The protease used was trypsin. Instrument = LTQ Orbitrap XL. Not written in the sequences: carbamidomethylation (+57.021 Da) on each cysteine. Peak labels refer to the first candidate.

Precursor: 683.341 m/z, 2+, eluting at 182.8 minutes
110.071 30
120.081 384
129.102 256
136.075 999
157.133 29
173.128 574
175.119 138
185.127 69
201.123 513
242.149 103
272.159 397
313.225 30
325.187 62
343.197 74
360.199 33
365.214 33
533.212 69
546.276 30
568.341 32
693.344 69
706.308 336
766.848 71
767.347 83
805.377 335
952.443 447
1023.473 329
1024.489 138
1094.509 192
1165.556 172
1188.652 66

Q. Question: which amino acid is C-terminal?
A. Arginine [R].

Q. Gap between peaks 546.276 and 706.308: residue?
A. The step is 160.032; cysteine (C) with carbamidomethylation has residue mass 160.031 and matches it.

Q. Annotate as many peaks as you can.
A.
175.119 y1
360.199 y3
546.276 y4
706.308 y5
805.377 y6
952.443 y7
1023.473 y8
1094.509 y9
1165.556 y10
201.123 b2
272.159 b3
343.197 b4
325.187 b4-18
173.128 a2
157.133 LA-28 internal
185.127 LA internal
120.081 immonium F

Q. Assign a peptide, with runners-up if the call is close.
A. SLAAAFVCWGQR
Assignment confidence: 99%

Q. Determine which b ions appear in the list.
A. b2, b3 and b4.

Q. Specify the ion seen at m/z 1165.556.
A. At m/z 1165.556: y10, corresponding to the last 10 residues (AAAFVCWGQR), charge 1+.

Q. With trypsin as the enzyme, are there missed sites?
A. None were missed.